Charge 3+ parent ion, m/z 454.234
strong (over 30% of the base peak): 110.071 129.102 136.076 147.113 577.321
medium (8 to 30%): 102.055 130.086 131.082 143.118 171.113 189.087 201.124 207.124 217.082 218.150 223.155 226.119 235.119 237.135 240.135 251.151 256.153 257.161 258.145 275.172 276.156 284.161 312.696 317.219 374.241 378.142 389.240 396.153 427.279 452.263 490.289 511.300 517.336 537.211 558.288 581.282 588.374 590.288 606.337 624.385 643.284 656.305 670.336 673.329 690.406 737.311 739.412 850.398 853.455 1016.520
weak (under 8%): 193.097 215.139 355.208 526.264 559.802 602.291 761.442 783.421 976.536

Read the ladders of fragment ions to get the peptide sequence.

The neutral mass is 1359.680 Da for the 3+ precursor at m/z 454.234.

y ladder, starting at 19.018 for water plus a proton, read from the C-terminus:
y1 147.113: +128.095 = K
y2 275.172: +128.059 = Q
y3 374.241: +99.069 = V
y4 511.300: +137.059 = H
y5 624.385: +113.085 = L/I
y6 739.412: +115.027 = possibly D
y7 853.455: +114.043 = N
y8 1016.520: +163.065 = Y
From the end of the y ladder to the whole peptide (MH+): 344.17 = a gap (residues unknown)

For the b series, read from the N-terminus and start from a proton (1.007):
b 737.311: +736.304 = a gap (residues unknown)
b 850.398: +113.087 = L/I

Reading, N- to C-terminus: <gap 344.17>YN<gap 115.027>LHVQK (unresolved stretches are given as masses). L = Leu or Ile.

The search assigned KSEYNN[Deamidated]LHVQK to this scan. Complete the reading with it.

344.17 = KSE (calculated 344.170)
115.027 = N[Deamidated] (calculated 115.027)
Calculated mass 1359.678 Da; observed 1359.680 Da.

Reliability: strong
Peak identities: 102.055 [imm E] | 110.071 [imm H] | 129.102 [y_1-H2O] | 130.086 [y_1-NH3] | 136.076 [imm Y] | 147.113 [y_1] | 256.153 [y_4++] | 257.161 [y_2-H2O] | 258.145 [y_2-NH3] | 275.172 [y_2] | 312.696 [y_5++] | 374.241 [y_3] | 511.300 [y_4] | 624.385 [y_5] | 737.311 [b_6] | 739.412 [y_6] | 850.398 [b_7] | 853.455 [y_7] | 1016.520 [y_8]